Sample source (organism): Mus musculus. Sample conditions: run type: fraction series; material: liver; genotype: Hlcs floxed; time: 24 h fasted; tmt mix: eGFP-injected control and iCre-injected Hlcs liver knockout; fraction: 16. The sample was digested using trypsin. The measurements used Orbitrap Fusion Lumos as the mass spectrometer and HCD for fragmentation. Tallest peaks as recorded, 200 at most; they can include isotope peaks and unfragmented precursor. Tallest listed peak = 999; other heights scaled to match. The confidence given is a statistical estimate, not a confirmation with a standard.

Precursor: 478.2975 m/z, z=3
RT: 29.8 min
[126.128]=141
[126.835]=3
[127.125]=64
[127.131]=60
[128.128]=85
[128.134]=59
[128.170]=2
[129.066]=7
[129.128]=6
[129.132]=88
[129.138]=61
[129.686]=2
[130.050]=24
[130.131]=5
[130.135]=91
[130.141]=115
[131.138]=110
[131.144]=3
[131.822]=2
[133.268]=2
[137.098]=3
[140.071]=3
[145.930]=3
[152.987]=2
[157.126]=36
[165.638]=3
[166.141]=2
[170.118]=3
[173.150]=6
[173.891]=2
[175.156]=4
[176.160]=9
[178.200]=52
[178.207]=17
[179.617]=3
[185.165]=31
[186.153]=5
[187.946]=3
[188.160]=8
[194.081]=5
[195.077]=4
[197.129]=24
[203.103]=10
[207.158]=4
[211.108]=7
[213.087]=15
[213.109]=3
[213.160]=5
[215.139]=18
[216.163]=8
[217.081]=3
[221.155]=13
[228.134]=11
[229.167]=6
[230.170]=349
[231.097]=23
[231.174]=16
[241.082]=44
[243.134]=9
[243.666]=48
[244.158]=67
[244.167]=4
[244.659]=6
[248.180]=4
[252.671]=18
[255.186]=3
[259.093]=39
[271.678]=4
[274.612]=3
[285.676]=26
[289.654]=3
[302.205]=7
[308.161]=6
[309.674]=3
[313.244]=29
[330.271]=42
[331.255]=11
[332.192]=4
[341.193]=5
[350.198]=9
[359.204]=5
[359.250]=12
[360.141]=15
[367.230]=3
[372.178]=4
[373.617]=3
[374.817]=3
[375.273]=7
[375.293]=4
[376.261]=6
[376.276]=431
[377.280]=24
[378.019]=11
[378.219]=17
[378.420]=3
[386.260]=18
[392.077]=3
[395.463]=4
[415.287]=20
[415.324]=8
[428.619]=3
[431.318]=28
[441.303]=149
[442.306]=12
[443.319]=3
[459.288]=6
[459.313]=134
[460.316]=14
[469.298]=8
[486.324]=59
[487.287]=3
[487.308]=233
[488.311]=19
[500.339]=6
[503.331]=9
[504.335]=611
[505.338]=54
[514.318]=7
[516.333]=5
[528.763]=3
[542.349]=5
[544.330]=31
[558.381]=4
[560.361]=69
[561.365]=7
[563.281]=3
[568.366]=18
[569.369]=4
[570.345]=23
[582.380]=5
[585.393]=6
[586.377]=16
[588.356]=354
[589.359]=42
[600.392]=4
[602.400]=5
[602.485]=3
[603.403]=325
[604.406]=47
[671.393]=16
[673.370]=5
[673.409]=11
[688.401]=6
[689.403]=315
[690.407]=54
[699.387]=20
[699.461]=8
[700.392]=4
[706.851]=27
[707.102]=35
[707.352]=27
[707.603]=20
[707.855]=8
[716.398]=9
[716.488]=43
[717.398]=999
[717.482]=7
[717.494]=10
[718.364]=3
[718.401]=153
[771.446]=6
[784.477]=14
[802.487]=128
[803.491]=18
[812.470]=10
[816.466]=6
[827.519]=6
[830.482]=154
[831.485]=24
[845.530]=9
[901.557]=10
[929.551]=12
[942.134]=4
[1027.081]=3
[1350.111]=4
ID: K[+229.1629]TEEIVQK[+229.1629]
Match confidence: 0.95
PTMs: a TMT 6/10/11-plex tag on K1 and a TMT 6/10/11-plex tag on K8
Elemental formula: C58[13C]8H115N13[15N]2O19
Calculated mass: 1431.8703 Da
Bond coverage: 6 of 7
Protein match: Peroxisomal carnitine O-octanoyltransferase (Crot, Q9DC50)
Residues: 50-57
Neutral mass: 1431.871 Da
Residues whose order the peaks leave open: K1-T2
Annotation:
126.128 tag reporter
127.125 tag reporter
127.131 tag reporter
128.128 tag reporter
128.134 tag reporter
129.128 tag reporter
129.132 tag reporter
129.138 tag reporter
130.131 tag reporter
130.135 tag reporter
130.141 tag reporter
131.138 tag reporter
131.144 tag reporter
185.165 internal-IV-CO
203.103 internal-TE-CO
213.087 internal-TE-H2O
213.160 internal-IV
215.139 internal-EI-CO
221.155 b2-H2O++
228.134 internal-VQ
230.170 tag ion
231.097 internal-TE
231.174 tag ion 13C
241.082 internal-EE-H2O
243.134 internal-EI
244.158 y2-NH3++
244.659 y2-NH3++ 13C
252.671 y2++
259.093 internal-EE
285.676 b3-H2O++
302.205 y3++
330.271 a1
350.198 b4-H2O++
359.204 b4++
359.250 y1-NH3
360.141 internal-TEE
372.178 internal-EEI
376.276 y1
377.280 y1 13C
431.318 a2
441.303 b2-H2O
442.306 b2-H2O 13C
459.313 b2
460.316 b2 13C
486.324 y2-H2O
487.308 y2-NH3
488.311 y2-NH3 13C
504.335 y2
505.338 y2 13C
560.361 a3
561.365 a3 13C
570.345 b3-H2O
585.393 y3-H2O
586.377 y3-NH3
588.356 b3
589.359 b3 13C
603.403 y3
604.406 y3 13C
689.403 a4
690.407 a4 13C
699.387 b4-H2O
699.461 y4-NH3
700.392 b4-H2O 13C
716.488 y4
717.398 b4
717.494 y4 13C
802.487 a5
803.491 a5 13C
812.470 b5-H2O
827.519 y5-H2O
830.482 b5
831.485 b5 13C
845.530 y5
901.557 a6
929.551 b6